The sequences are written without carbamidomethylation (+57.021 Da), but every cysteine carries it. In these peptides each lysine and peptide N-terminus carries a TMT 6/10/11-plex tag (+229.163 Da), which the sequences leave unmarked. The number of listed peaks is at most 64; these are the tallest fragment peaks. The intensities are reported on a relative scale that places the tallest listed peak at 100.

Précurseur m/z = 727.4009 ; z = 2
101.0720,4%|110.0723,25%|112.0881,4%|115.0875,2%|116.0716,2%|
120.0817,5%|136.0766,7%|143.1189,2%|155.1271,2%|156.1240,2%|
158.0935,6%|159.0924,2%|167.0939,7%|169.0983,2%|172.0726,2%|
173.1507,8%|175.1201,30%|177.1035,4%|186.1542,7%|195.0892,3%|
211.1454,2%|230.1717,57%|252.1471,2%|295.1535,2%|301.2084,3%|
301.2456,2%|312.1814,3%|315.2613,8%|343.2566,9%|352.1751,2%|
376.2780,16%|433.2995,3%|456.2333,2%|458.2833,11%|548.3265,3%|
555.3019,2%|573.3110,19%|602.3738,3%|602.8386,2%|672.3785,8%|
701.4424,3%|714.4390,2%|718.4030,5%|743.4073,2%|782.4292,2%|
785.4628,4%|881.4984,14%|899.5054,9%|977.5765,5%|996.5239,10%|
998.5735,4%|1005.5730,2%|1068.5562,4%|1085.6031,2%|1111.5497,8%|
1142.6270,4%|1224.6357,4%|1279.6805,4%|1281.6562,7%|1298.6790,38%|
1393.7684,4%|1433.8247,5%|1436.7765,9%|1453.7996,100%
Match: IDDVLNVSGHR (weak, 50%); IDDVINVSGHR (weak, 50%)
The sequence fits with Ile and with Leu.
Measured neutral mass: 1452.787 Da
Peak labels, taking the likeliest candidate: 1453.7996 [precursor], 230.1717 [cleaved tag], 175.1201 [y1], 110.0723 [Imm-H], 573.3110 [b3], 881.4984 [y8], 458.2833 [b2], 996.5239 [y9], 343.2566 [b1], 899.5054 [b6], 1111.5497 [y10], 315.2613 [a1], 672.3785 [b4], 158.0935 [y1-NH3], 718.4030 [precursor-H2O 2+], 1279.6805 [b10], 785.4628 [b5], 998.5735 [b7], 112.0881 [Imm-R-NH3], 1142.6270 [b9], 312.1814 [y2], 295.1535 [y2-NH3], 456.2333 [y4], 352.1751 [y3-NH3], 1085.6031 [b8], 782.4292 [y7], 555.3019 [y5]

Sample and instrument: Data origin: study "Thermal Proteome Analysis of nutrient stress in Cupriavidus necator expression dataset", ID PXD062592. Derived from Cupriavidus necator H16. Sample details: strain: H16; material: cells. The proteins were cleaved with trypsin. The measurements were made on Q Exactive. The peak lists were processed by MaxQuant, which moves fragments of known charge to their 1+ m/z.